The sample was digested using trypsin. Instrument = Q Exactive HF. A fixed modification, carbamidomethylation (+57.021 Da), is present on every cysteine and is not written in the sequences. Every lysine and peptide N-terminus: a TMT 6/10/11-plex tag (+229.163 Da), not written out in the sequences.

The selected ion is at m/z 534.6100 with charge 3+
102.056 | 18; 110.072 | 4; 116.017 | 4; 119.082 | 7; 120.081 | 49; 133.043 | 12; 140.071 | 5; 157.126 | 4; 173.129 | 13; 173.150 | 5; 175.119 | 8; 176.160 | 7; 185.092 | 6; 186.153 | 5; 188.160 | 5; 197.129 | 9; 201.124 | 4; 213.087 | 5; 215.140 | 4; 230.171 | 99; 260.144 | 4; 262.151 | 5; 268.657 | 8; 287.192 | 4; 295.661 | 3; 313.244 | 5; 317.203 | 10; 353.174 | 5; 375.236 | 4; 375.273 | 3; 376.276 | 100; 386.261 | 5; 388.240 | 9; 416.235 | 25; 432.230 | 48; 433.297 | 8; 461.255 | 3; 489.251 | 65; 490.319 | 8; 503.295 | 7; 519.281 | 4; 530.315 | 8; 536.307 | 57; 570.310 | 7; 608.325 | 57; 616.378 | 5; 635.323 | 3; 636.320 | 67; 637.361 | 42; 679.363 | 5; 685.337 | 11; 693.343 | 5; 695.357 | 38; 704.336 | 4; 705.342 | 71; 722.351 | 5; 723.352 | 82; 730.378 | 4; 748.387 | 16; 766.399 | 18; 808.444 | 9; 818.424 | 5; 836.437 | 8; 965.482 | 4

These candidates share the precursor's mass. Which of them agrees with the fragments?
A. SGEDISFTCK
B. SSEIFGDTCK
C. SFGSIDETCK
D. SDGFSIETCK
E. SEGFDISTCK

The answer is D.

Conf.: fairly high, 90%
Assignments:
102.056: Imm-E
120.081: Imm-F
133.043: Imm-C(cam)
173.129: int(SI-CO)
201.124: int(SI)
230.171: whole tag
260.144: y(2)-NH3++
268.657: y(2)++
317.203: b(1)
376.276: y(1)
432.230: b(2)
461.255: a(3)
489.251: b(3)
519.281: y(2)-NH3
536.307: y(2)
608.325: a(4)
636.320: b(4)
637.361: y(3)
695.357: a(5)
705.342: b(5)-H2O
723.352: b(5)
748.387: y(4)-H2O
766.399: y(4)
808.444: a(6)
818.424: b(6)-H2O
836.437: b(6)
965.482: b(7)